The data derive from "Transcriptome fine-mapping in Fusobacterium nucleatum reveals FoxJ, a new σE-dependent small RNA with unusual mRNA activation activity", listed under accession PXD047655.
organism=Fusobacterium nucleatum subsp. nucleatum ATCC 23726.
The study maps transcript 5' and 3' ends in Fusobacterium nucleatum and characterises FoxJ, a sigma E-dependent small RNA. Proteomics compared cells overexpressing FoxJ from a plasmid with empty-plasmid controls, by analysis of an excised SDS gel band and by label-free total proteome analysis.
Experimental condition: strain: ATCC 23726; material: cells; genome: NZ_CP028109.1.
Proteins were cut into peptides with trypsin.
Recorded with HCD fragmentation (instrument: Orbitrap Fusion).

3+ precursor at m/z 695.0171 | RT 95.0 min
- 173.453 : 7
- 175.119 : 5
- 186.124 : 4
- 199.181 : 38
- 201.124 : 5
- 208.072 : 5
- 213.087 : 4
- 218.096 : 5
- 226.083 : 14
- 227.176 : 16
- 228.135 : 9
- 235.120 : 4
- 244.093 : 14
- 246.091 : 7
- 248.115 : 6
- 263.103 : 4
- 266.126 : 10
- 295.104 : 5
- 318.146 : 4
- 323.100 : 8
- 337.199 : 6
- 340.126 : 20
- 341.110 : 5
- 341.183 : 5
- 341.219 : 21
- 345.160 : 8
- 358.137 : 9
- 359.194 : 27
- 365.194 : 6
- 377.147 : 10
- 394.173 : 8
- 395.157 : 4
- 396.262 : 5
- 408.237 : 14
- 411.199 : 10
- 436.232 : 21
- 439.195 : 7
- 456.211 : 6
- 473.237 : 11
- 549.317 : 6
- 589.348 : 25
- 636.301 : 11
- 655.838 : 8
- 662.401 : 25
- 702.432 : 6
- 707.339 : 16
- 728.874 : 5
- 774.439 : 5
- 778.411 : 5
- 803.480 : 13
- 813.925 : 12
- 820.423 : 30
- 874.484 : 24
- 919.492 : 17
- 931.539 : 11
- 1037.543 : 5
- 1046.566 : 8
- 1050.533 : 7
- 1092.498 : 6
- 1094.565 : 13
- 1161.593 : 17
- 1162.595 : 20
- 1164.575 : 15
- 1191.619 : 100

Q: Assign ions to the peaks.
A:
175.119,y1
436.232,y4
549.317,y5
662.401,y6
874.484,y8
1037.543,y9
1094.565,y10
1191.619,y11
728.874,y14^2+
778.411,y15^2+
813.925,y16^2+
244.093,b2
358.137,b3
655.838,y12-H2O^2+
226.083,b2-H2O
340.126,b3-H2O
341.110,b3-NH3
439.195,b4-H2O
228.135,AVG internal
266.126,GAH internal
318.146,PGY internal
365.194,VGAH internal

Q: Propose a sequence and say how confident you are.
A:
  ENNVAVGAHPGYPDLLGFGR, very high
Probable co-eluting peptide: LLNMVLAYNPDK (2+, m/z 695.87): b2 227.176, b3 341.219, y3 359.194, y4 473.237, y5 636.301, y6 707.339, y7 820.423, y8 919.492, y9 1050.533, y10 1164.575